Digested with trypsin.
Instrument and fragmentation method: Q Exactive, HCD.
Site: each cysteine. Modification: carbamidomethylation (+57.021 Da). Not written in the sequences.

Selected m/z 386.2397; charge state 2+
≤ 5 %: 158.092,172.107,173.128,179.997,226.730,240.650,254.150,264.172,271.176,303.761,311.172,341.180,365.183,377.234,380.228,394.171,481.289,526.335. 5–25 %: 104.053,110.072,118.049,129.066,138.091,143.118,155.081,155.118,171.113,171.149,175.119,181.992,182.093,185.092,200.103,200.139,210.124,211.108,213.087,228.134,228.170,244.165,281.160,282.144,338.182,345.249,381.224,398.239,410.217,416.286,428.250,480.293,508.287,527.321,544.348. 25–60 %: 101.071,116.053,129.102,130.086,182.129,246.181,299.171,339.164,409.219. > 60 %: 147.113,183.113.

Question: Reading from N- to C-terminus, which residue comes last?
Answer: Lysine, written K.

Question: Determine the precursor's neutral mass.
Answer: 770.465 Da. Working: subtract the proton mass 1.00728 from the m/z, then multiply by 2.

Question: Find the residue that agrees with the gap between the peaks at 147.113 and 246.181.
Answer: Delta = 99.068; match: valine (V) (residue mass 99.068).

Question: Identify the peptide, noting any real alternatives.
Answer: QVQAVVK
Match probability: 99%

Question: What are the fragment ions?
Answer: 147.11: y1 | 129.10: y1-H2O | 130.09: y1-NH3 | 409.22: b4-H2O | 246.18: y2 | 339.16: b3-NH3 | 101.07: a1 | 299.17: internal VQA | 338.18: b3-H2O | 508.29: b5-H2O | 200.14: a2 | 210.12: b2-H2O | 527.32: y5-NH3 | 416.29: y4 | 211.11: b2-NH3 | 200.10: internal QA | 345.25: y3 | 171.11: internal AV | 228.13: b2 | 544.35: y5 | 228.17: y2-H2O | 143.12: internal AV-CO | 398.24: internal VQAV | 172.11: internal QA-CO | 377.23: p-H2O^2